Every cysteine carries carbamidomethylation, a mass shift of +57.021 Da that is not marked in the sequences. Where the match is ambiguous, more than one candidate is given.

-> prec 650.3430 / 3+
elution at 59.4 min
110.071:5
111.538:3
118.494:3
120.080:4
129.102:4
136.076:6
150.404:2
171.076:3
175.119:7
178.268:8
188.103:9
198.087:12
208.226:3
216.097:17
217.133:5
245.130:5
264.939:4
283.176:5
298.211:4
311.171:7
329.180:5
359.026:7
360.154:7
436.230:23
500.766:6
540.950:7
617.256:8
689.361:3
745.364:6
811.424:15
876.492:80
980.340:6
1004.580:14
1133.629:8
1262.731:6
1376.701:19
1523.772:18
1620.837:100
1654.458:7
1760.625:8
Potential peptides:
#1 NTIPFDQEKPFVTSGIR: 0.99
Mass error: +0.9 ppm | Intensity explained: 71% | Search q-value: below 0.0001 | Measured neutral mass: 1948.007 Da | Stretches of unproven order: N1-T2, D6-Q7, P10-I16
Marked peaks: imm. F = 120.080 | y1 = 175.119 | a2 = 188.103 | b2-18 = 198.087 | b2 = 216.097 | int(PF-28) = 217.133 | int(PF) = 245.130 | b3-18 = 311.171 | b3 = 329.180 | int(PFD) = 360.154 | y14^3 = 540.950 | int(PFDQE) = 617.256 | y8 = 876.492 | y9 = 1004.580 | y10 = 1133.629 | y12 = 1376.701 | y13 = 1523.772 | y14 = 1620.837

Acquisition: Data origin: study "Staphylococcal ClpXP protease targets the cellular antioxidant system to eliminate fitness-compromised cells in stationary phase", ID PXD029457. The analysed material came from Staphylococcus aureus. The digest was prepared with trypsin. The data come from Orbitrap Fusion Lumos.